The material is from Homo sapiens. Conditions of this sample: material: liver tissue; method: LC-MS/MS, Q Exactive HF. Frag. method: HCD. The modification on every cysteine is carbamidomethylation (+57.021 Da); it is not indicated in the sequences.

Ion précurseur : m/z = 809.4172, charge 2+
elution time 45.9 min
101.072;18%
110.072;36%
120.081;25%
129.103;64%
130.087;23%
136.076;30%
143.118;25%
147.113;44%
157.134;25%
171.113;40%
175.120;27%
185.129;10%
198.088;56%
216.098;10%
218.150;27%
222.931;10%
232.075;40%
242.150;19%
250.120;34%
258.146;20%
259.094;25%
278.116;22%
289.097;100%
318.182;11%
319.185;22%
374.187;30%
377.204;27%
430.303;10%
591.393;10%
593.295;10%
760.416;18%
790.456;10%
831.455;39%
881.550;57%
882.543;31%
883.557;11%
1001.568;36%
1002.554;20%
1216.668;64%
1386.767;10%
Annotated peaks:
  147.113 y1 +K
  218.150 y2 +A
  430.303 y4 +VI
  760.416 y7 +DNT
  831.455 y8 +A
  1001.568 y10 +GL
  1216.668 y12 +SQ
  1386.767 y14 +GI
  232.075 b2 +AC
  289.097 b3 +G
  129.103 y1-H2O
  130.087 y1-NH3
  242.150 internal-GLA
  258.146 internal-GIS
  101.072 imm. Q
Top candidate: ACGISQGLADNTVIAK - 99%
Modified residues: only the fixed ones | Molecular formula: C67H116N20O24S | Precursor error: +0.4 ppm | Explained intensity: 46% | From protein: Threonine--tRNA ligase 1, cytoplasmic (TARS1, P26639) | Species: Homo sapiens